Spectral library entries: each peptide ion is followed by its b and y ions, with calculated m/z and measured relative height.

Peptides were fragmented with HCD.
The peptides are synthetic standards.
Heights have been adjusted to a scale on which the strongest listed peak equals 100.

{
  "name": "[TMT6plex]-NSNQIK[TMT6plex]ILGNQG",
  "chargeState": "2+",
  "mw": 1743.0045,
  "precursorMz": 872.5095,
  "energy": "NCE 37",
  "mz_values": [344.213, 431.245, 545.288, 572.348, 628.890, 673.347, 685.432, 713.943, 770.964, 786.431, 834.994, 958.588, 1071.672, 1143.689, 1256.773, 1369.857, 1400.806, 1540.921],
  "intensity_values": [26, 16, 26, 100, 71, 65, 45, 17, 40, 49, 17, 38, 20, 15, 9, 6, 9, 6],
  "label": ["b1", "b2", "b3", "b6^2", "b7^2", "b4", "b8^2", "b9^2", "b10^2", "b5", "b11^2", "y7", "y8", "b6", "b7", "b8", "y11", "b10"]
}

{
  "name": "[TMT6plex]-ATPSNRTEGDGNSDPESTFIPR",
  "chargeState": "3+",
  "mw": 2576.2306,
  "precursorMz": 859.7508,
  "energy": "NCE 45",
  "mz_values": [175.119, 272.172, 301.207, 385.256, 402.255, 428.746, 532.324, 543.791, 572.301, 586.340, 629.815, 633.372, 658.326, 700.383, 715.347, 720.404, 758.863, 816.377, 849.446, 864.903, 946.499, 1258.623, 1319.623, 1491.671, 1631.746],
  "intensity_values": [32, 49, 38, 8, 42, 5, 7, 6, 3, 12, 25, 6, 7, 9, 8, 25, 5, 55, 5, 2, 100, 4, 7, 2, 2],
  "label": ["y1", "y2", "b1", "y3", "b2", "b6^2", "y4", "b8^2", "b9^2", "b4", "b10^2", "y5", "b11^2", "b5", "b12^2", "y6", "b13^2", "b14^2", "y7", "b15^2", "y8", "b10", "y12", "y14", "b14"]
}

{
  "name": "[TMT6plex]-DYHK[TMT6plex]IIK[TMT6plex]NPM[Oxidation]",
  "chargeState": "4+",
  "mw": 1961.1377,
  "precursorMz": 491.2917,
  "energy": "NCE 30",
  "mz_values": [166.053, 263.106, 323.163, 334.864, 345.197, 372.559, 377.149, 410.253, 480.791, 501.792, 508.260, 529.339, 539.990, 567.354, 614.876, 659.420, 734.407, 847.491],
  "intensity_values": [6, 30, 9, 28, 10, 19, 3, 3, 1, 13, 4, 32, 3, 100, 3, 1, 3, 1],
  "label": ["y1", "y2", "b3^2", "b4^3", "b1", "b5^3", "y3", "b6^3", "y6^2", "b4^2", "b2", "b7^3", "y9^3", "b8^3", "b6^2", "y7^2", "y4", "y5"]
}

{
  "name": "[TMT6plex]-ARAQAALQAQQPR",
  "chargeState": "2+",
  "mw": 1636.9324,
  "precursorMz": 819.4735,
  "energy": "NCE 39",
  "mz_values": [175.119, 272.172, 301.207, 399.743, 400.230, 456.285, 457.308, 520.314, 528.289, 528.346, 555.833, 599.326, 619.862, 656.404, 669.373, 683.891, 727.385, 798.478, 840.469, 982.543, 1039.621, 1110.658, 1181.639, 1238.717, 1366.775],
  "intensity_values": [32, 83, 22, 10, 15, 15, 37, 85, 9, 5, 55, 17, 100, 9, 14, 90, 13, 92, 12, 19, 19, 31, 35, 27, 22],
  "label": ["y1", "y2", "b1", "b6^2", "y3", "b7^2", "b2", "b8^2", "y4", "b3", "b9^2", "y5", "b10^2", "b4", "y12^2", "b11^2", "y6", "b6", "y7", "y9", "b8", "b9", "y11", "b10", "b11"]
}

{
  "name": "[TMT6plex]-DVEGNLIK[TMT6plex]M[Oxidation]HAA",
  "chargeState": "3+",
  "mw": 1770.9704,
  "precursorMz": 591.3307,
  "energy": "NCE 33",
  "mz_values": [161.092, 298.151, 345.197, 401.726, 444.266, 445.186, 458.268, 514.810, 573.308, 630.330, 664.403, 714.398, 737.921, 744.373, 802.444, 806.450, 857.457, 915.528, 970.541],
  "intensity_values": [4, 20, 12, 2, 12, 4, 2, 2, 20, 18, 100, 2, 27, 69, 7, 1, 31, 2, 7],
  "label": ["y2", "y3", "b1", "y5^2", "b2", "y4", "y6^2", "y7^2", "b3", "b4", "b8^2", "y11^2", "b9^2", "b5", "y5", "b10^2", "b6", "y6", "b7"]
}

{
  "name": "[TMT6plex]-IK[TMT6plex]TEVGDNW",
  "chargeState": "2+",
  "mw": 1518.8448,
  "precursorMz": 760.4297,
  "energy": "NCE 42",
  "mz_values": [205.097, 319.140, 343.254, 465.805, 515.339, 543.850, 601.363, 658.385, 700.512, 801.560, 930.602, 1029.671, 1086.692, 1177.605, 1201.719, 1315.762],
  "intensity_values": [8, 4, 44, 100, 14, 15, 89, 14, 18, 9, 25, 5, 3, 5, 10, 3],
  "label": ["y1", "y2", "b1", "b4^2", "b5^2", "b6^2", "b7^2", "b8^2", "b2", "b3", "b4", "b5", "b6", "y8", "b7", "b8"]
}

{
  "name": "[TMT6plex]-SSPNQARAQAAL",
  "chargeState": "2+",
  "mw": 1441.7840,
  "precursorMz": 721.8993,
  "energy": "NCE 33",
  "mz_values": [132.102, 203.139, 274.176, 317.202, 402.235, 404.234, 473.272, 485.767, 521.286, 585.315, 615.330, 620.833, 629.373, 656.352, 700.410, 743.389, 814.426, 828.469, 942.512, 1039.564, 1041.564, 1126.596],
  "intensity_values": [6, 10, 5, 69, 4, 88, 3, 43, 18, 37, 14, 61, 9, 100, 19, 25, 21, 4, 5, 52, 9, 31],
  "label": ["y1", "y2", "y3", "b1", "y4", "b2", "y5", "b7^2", "b8^2", "b9^2", "b4", "b10^2", "y6", "b11^2", "y7", "b5", "b6", "y8", "y9", "y10", "b8", "y11"]
}

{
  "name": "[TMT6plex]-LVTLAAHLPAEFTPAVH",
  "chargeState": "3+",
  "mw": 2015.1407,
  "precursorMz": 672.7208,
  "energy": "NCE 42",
  "mz_values": [156.077, 255.145, 326.182, 343.254, 423.235, 442.323, 468.297, 524.283, 524.839, 543.370, 608.884, 656.454, 673.406, 727.492, 798.529, 935.588, 968.484, 1048.672],
  "intensity_values": [100, 21, 4, 16, 32, 16, 19, 3, 7, 20, 2, 27, 3, 55, 61, 5, 2, 2],
  "label": ["y1", "y2", "y3", "b1", "y4", "b2", "b7^2", "y5", "b8^2", "b3", "b10^2", "b4", "b11^2", "b5", "b6", "b7", "y9", "b8"]
}

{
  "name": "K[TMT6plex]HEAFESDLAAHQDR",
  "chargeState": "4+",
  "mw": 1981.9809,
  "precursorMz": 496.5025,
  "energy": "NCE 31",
  "mz_values": [175.119, 248.166, 278.135, 290.146, 312.687, 313.654, 348.206, 349.172, 405.714, 418.204, 421.740, 453.237, 463.228, 486.261, 495.324, 496.895, 506.744, 529.777, 542.582, 555.263, 571.265, 587.291, 624.367, 626.300, 643.833, 644.799, 679.351, 680.318, 697.338, 744.839, 810.422, 925.449, 1012.481],
  "intensity_values": [22, 100, 24, 7, 90, 12, 28, 10, 18, 25, 11, 3, 3, 18, 25, 30, 13, 6, 6, 44, 17, 75, 6, 42, 19, 25, 16, 26, 29, 15, 7, 2, 11],
  "label": ["y1", "b2^2", "y4^2", "y2", "b3^2", "y5^2", "b4^2", "y6^2", "y7^2", "y3", "b5^2", "b10^3", "y8^2", "b6^2", "b2", "y13^3", "y9^2", "b7^2", "y14^3", "y4", "y10^2", "b8^2", "b3", "y5", "b9^2", "y11^2", "b10^2", "y12^2", "y6", "y13^2", "y7", "y8", "y9"]
}

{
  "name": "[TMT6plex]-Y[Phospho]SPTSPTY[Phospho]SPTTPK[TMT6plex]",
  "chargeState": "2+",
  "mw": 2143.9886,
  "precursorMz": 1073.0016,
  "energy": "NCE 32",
  "mz_values": [376.276, 473.200, 473.328, 560.232, 574.376, 650.823, 657.285, 675.424, 758.332, 772.477, 793.389, 845.364, 859.509, 1043.465, 1102.538, 1203.586, 1286.495, 1300.639, 1373.526, 1387.671, 1585.771, 1672.803],
  "intensity_values": [15, 22, 100, 31, 18, 2, 2, 2, 14, 30, 2, 10, 12, 2, 2, 2, 2, 13, 2, 5, 5, 2],
  "label": ["y1", "b1", "y2", "b2", "y3", "y9^2", "b3", "y4", "b4", "y5", "y12^2", "b5", "y6", "b7", "y7", "y8", "b8", "y9", "b9", "y10", "y12", "y13"]
}